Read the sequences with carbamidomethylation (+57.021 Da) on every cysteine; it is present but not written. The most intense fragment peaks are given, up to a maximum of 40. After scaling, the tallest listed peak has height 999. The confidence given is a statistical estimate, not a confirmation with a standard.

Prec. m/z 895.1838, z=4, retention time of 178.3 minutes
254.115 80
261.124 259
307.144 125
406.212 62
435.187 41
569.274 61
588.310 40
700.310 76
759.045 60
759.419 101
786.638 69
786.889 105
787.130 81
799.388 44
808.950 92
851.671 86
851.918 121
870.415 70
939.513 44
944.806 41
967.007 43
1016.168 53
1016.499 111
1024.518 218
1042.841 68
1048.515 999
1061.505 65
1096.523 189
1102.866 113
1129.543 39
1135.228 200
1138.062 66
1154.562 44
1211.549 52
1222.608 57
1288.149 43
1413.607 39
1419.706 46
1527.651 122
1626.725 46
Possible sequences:
1) SSPYPTDVARVVNAPIFHVNSDDPEAVMYVCK: 90%
Molecular formula: C158H241N41O50S2 | Calculated monoisotopic mass: 3576.7017 Da | Precursor error: +1.2 ppm | Explained intensity: 69% | Backbone bonds with an ion: 15 of 31 | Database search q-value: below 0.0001 | From protein: 2-oxoglutarate dehydrogenase complex component E1 (Ogdh, Q60597) | Observed mass: 3576.706 Da | Order taken from the database: T6-H18, S21-D22, P24-E25, C31-K32
Annotated peaks: 254.115 is b(3)-H2O | 261.124 is int(PY) | 307.144 is y(2) | 406.212 is y(3) | 435.187 is b(4) | 569.274 is y(4) | 700.310 is y(5) | 799.388 is y(6) | 851.671 is y(30)++++ | 851.918 is y(30)++++ iso1 | 870.415 is y(7) | 1016.168 is y(27)+++ | 1016.499 is y(27)+++ iso1 | 1048.515 is y(28)+++ | 1096.523 is y(9) | 1102.866 is y(29)+++ | 1135.228 is y(30)+++ | 1211.549 is y(10) | 1413.607 is y(12) | 1527.651 is y(13) | 1626.725 is y(14)

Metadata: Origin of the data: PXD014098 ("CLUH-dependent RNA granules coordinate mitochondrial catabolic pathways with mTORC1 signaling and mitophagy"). Organism: Mus musculus. Conditions of this sample: material: primary hepatocytes; genotype: liver-specific Cluh knockout. Proteolytic enzyme: trypsin. Acquired on Q Exactive with HCD.